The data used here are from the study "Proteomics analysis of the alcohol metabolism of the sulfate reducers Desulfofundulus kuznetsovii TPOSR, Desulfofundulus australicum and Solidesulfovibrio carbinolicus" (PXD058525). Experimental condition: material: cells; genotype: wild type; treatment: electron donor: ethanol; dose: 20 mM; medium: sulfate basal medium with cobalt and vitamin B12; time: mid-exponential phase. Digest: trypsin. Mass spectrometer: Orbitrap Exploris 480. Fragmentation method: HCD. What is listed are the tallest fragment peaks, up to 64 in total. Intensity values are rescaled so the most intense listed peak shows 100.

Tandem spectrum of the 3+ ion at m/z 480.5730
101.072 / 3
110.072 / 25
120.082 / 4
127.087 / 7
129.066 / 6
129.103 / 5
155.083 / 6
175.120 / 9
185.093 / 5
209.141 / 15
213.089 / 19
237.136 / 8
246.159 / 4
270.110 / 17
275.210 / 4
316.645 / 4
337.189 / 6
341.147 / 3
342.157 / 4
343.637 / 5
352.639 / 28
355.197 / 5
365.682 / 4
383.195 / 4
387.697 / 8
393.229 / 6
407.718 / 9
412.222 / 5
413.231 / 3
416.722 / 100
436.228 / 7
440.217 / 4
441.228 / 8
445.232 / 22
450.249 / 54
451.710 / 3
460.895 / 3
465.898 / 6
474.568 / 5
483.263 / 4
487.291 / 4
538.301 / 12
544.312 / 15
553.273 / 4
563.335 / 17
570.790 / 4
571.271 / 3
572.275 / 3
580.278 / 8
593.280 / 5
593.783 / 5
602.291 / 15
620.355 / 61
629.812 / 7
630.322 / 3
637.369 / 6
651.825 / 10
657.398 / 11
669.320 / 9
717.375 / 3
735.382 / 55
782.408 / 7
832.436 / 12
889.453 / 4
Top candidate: HVGLSGDVVYTVR and a calcium ion in place of two protons (+37.947 Da), position not fixed by the fragments
Certainty: good
Next best: none in contention
From protein: Dissimilatory-type sulfite reductase subunit beta (dsrB, A0A4P6HUH6)
Protein positions: 54-66
Precursor neutral mass: 1438.697 Da
Peak labels: b7++ = 352.639 | H immonium = 110.072 | a2 = 209.141 | y11++ = 602.291 | y4 = 538.301 | y12++ = 651.825 | y1 = 175.120 | b2 = 237.136 | y5 = 637.369 | y11-NH3++ = 593.783 | b7-H2O++ = 343.637 | precursor-H2O+++ = 474.568 | y11-H2O++ = 593.280 | b9++ = 451.710